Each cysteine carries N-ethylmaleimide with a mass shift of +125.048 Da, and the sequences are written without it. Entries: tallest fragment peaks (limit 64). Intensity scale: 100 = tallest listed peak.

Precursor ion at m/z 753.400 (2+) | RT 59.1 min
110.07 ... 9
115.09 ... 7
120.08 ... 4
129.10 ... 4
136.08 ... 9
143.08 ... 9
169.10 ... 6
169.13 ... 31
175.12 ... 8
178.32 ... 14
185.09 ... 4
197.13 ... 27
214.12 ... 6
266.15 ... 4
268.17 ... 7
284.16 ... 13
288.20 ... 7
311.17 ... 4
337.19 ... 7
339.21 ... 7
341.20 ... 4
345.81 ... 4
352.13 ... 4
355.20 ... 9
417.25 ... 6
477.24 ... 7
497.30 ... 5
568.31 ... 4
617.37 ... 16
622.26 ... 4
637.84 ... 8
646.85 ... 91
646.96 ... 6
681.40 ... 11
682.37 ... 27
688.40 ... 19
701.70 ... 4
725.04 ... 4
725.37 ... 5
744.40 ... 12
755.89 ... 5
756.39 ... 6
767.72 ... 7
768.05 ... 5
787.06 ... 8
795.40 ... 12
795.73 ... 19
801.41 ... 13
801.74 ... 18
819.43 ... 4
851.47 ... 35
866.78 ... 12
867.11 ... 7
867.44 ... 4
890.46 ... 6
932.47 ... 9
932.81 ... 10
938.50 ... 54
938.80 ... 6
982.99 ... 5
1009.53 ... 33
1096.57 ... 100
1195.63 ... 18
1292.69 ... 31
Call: AAAPVSASYASLELR
Estimated probability: 99%
Chemical formula: C66H108N18O22 | Share of listed intensity explained: 70% | Cleavages seen: 12 of 14 | Neutral mass: 1504.785 Da | Order not fixed by the main ion series: S11-L12
Assignments: a(2) (115.09), Y immonium (136.08), b(2) (143.08), internal AP (169.10), internal PV-CO (169.13), y(1) (175.12), internal PV (197.13), b(3) (214.12), internal PVS-H2O (266.15), internal APV (268.17), internal PVS (284.16), y(2) (288.20), b(4) (311.17), internal AAPV (339.21), internal APVS (355.20), y(3) (417.25), b(7) (568.31), y(5) (617.37), y(12)-H2O 2+ (637.84), y(12) 2+ (646.85), y(13) 2+ (682.37), y(6) (688.40), p-H2O 2+ (744.40), y(7) (851.47), y(8) (938.50), y(9) (1009.53), y(10) (1096.57), y(11) (1195.63), y(12) (1292.69)

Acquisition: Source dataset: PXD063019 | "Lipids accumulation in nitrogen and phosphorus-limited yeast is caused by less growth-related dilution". Species listed for the study: Yarrowia lipolytica and Rhodotorula toruloides. Conditions of this sample: strain: IFO0880; material: cells; method: label-free data-dependent acquisition, Orbitrap Fusion Lumos. Digestion enzyme: trypsin. Which fragmentation method? HCD.